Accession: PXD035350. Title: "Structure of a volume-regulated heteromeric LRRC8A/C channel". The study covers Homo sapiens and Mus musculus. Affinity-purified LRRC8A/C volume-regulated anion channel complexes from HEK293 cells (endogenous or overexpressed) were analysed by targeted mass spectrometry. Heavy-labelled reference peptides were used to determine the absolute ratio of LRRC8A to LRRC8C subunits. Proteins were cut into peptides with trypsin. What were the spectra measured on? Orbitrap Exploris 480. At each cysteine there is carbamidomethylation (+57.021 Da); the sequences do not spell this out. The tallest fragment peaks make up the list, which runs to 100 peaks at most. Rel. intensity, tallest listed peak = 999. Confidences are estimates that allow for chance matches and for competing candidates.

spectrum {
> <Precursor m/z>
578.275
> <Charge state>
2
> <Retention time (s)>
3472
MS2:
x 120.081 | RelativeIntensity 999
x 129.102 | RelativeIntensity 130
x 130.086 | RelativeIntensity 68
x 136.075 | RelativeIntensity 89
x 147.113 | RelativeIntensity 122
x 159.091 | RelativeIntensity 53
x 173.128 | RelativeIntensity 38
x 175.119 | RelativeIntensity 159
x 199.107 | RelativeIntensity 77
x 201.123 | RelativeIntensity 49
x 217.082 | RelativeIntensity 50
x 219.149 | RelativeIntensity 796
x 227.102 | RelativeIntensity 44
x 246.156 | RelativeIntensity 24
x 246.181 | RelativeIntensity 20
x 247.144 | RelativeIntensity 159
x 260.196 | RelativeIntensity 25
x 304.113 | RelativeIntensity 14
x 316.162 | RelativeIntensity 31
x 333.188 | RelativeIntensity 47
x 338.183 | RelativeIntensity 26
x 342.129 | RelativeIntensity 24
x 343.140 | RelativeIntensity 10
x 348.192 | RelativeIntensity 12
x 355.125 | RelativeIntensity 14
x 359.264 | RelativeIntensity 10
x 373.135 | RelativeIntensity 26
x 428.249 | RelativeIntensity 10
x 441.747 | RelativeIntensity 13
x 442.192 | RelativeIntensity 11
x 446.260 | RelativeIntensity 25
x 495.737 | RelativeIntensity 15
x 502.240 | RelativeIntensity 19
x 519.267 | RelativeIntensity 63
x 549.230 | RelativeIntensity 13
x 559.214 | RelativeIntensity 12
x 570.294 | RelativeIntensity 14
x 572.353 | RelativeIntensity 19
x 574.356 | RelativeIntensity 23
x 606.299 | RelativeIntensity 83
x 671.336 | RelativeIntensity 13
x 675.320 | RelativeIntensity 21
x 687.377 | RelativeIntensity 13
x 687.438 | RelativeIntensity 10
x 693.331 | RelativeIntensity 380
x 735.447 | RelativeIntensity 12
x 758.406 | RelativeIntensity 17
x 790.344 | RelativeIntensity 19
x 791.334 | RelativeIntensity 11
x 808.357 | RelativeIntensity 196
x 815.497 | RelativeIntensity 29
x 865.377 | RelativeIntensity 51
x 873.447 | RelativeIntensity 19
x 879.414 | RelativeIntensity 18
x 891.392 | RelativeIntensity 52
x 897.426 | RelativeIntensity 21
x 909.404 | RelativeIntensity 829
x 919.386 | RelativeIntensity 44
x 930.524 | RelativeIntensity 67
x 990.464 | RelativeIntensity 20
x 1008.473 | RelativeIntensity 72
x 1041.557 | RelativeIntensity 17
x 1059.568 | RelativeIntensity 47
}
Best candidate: FVTDSSWSAR
Probability: 0.99
Mods: none
Chemical formula: C51H74N14O17
Intensity explained: 78%
Neutral mass: 1154.535 Da
Termini: one end was not made by the enzyme
Assignments:
120.081 → imm(F)
159.091 → imm(W)
173.128 → internal VT-28
175.119 → y1
201.123 → internal VT
217.082 → internal TD
219.149 → a2
246.156 → y2
247.144 → b2
304.113 → internal TDS
316.162 → y3-17
333.188 → y3
348.192 → b3
495.737 → y9-18^2
502.240 → y4-17
519.267 → y4
606.299 → y5
675.320 → y6-18
693.331 → y6
790.344 → y7-18
791.334 → y7-17
808.357 → y7
891.392 → y8-18
909.404 → y8
990.464 → y9-18
1008.473 → y9